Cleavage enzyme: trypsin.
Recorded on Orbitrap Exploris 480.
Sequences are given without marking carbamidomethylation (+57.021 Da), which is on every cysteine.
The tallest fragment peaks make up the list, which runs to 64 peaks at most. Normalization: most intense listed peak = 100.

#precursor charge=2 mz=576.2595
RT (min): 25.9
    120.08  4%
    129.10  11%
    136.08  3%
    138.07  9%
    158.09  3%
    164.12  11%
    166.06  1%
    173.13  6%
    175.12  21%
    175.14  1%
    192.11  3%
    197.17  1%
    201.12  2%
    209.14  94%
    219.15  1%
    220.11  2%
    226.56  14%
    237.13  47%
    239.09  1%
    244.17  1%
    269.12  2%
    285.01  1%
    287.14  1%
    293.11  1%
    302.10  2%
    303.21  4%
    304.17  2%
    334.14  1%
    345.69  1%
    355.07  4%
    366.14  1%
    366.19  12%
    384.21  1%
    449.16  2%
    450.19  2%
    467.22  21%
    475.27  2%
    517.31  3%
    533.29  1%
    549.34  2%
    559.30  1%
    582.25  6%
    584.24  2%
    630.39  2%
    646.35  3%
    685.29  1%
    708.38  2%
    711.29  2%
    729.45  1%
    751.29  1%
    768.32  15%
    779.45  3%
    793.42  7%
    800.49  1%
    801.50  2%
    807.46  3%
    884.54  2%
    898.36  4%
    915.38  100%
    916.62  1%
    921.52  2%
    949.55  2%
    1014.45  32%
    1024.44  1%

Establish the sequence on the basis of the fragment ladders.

The precursor at m/z 576.2595, charge 2+, has a neutral mass of 1150.504 Da.

y series, read from the C-terminus, starting from water plus a proton (19.018):
y1 175.12: +156.10 = R
y3 467.22: +292.10 = possibly E + Y
y4 582.25: +115.03 = D
y5 711.29: +129.04 = E
y6 768.32: +57.03 = G
y7 915.38: +147.06 = F
y8 1014.45: +99.07 = V
Subtracting the last y ion from MH+: 137.06 = H

Reading the b ions from the N-terminus, with a proton (1.007) as the start:
b2 237.13: +236.12 = possibly H + V
b3 384.21: +147.08 = F
b(n) 685.29: +301.08 = an unassigned stretch
Last b -> MH+ - H2O (whole peptide): 448.21 = an unassigned stretch

Result: HVFGED<gap 292.10>R, incomplete where a mass is shown.

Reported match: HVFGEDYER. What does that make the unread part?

292.10 = YE (calculated 292.106)
The peptide's calculated mass is 1150.504 Da.

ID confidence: 0.99
Peak labels: 175.12 -> y1 +R, 467.22 -> y3 +YE, 582.25 -> y4 +D, 711.29 -> y5 +E, 768.32 -> y6 +G, 915.38 -> y7 +F, 1014.45 -> y8 +V, 237.13 -> b2 +HV, 384.21 -> b3 +F, 685.29 -> b6 +GED, 158.09 -> y1-17, 287.14 -> y2-17, 450.19 -> y3-17, 751.29 -> y6-17, 898.36 -> y7-17, 366.19 -> b3-18, 209.14 -> a2, 293.11 -> internal YE, 302.10 -> internal GED, 304.17 -> internal VFG, 334.14 -> internal FGE, 449.16 -> internal FGED, 120.08 -> immonium F, 136.08 -> immonium Y
Probable co-eluting peptide: LRHAETVKFETQLR, 3+, precursor 576.66. Ions: 517.31 -> y4, 646.35 -> y5, 708.38 -> b6, 793.42 -> y6, 921.52 -> y7